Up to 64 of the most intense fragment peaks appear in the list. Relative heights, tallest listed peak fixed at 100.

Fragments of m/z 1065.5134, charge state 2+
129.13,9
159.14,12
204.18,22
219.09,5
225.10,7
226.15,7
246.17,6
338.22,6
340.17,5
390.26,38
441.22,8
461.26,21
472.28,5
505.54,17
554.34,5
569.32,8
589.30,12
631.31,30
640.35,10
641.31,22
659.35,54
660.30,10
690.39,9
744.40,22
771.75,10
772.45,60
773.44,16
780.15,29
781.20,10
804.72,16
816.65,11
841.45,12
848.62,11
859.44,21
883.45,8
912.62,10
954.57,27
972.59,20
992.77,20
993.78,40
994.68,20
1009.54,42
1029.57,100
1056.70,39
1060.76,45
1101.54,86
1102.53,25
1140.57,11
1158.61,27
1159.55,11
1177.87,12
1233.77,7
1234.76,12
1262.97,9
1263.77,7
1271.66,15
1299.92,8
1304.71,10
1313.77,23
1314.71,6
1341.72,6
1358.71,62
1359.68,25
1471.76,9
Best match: AFSESHISLEPQNTQAWGK
Match probability: 0.99
Modified residues: none
Formula: C94H140N26O31
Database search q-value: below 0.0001
From protein: Protein Shroom4 (Shroom4, Q1W617)
Protein positions: 1048-1066
Protein's organism: Mus musculus
Measured neutral mass: 2129.012 Da
Order not fixed by the main ion series: A1-F2, S3-E4, S5-H6, P11-N13, G18-K19
Fragment matches:
* 129.13 = y1-H2O
* 159.14 = imm. W
* 204.18 = y2
* 219.09 = b2
* 390.26 = y3
* 461.26 = y4
* 589.30 = y5
* 631.31 = a6
* 641.31 = b6-H2O
* 659.35 = b6
* 660.30 = b6 13C
* 690.39 = y6
* 744.40 = a7
* 772.45 = b7
* 773.44 = b7 13C
* 841.45 = b8-H2O
* 848.62 = y15^2
* 859.44 = b8
* 954.57 = b9-H2O
* 972.59 = b9
* 1029.57 = y9
* 1056.70 = p-H2O^2
* 1101.54 = b10
* 1102.53 = b10 13C
* 1140.57 = y10-H2O
* 1158.61 = y10
* 1159.55 = y10 13C
* 1271.66 = y11
* 1341.72 = y12-NH3
* 1358.71 = y12
* 1359.68 = y12 13C
* 1471.76 = y13

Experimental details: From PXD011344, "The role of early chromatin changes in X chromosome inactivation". Organism of origin: Mus musculus. Experimental condition: strain: TX1072 female embryonic stem cell line or derived clone; material: embryonic stem cell nuclear extract; extract: anti-FLAG immunoprecipitation, on-bead digest. Digestion: trypsin. The instrument was Orbitrap Fusion, and the fragmentation method was HCD. MS2 resolution: low (0.5 m/z tolerance).